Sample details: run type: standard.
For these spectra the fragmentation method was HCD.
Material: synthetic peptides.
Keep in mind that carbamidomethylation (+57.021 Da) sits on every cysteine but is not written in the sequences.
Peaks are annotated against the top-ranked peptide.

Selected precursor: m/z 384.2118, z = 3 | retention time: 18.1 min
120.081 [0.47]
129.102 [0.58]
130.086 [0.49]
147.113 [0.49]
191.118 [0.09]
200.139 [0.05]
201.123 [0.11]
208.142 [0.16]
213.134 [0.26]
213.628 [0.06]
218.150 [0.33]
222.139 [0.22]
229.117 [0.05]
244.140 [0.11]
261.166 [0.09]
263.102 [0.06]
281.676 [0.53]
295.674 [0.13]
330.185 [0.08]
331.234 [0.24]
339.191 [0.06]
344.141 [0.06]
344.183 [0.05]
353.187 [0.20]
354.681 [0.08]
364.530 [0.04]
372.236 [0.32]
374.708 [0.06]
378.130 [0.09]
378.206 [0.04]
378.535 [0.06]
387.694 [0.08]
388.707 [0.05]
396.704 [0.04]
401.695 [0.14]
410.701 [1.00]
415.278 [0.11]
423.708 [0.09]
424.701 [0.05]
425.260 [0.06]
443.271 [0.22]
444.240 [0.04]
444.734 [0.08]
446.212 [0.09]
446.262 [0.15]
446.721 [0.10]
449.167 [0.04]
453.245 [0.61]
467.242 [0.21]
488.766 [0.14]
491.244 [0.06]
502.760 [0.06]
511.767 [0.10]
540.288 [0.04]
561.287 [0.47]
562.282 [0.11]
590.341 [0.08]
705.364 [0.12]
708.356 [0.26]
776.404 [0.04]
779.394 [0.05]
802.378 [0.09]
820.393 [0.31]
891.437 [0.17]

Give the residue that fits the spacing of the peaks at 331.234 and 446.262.
The gap equals 115.028 and corresponds to aspartate (D), which has a residue mass of 115.027.

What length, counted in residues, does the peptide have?
Residues: 10.

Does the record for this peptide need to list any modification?
Negative.

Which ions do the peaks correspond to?
147.11 y1; 218.15 y2; 331.23 y3; 446.26 y4; 561.29 y5; 708.36 y6; 354.68 y6^2; 779.39 y7; 244.14 b2; 372.24 b3; 443.27 b4; 222.14 b4^2; 590.34 b5; 295.67 b5^2; 705.36 b6; 353.19 b6^2; 820.39 b7; 410.70 b7^2; 467.24 b8^2; 502.76 b9^2; 129.10 y1-H2O; 130.09 y1-NH3; 200.14 y2-H2O; 201.12 y2-NH3; 425.26 b4-H2O; 213.13 b4-H2O^2; 213.63 b4-NH3^2; 344.18 b6-H2O^2; 802.38 b7-H2O; 401.70 b7-H2O^2; 415.28 a4; 378.21 parent-H2O^3; 378.54 parent-NH3^3; 229.12 internal DI; 263.10 internal FD; 378.13 internal FDD; 449.17 internal AFDD; 120.08 immonium F

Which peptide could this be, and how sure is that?
RSKAFDDIAK
Confidence: firm

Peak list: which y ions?
y1, y2, y3, y4, y5, y6 and y7.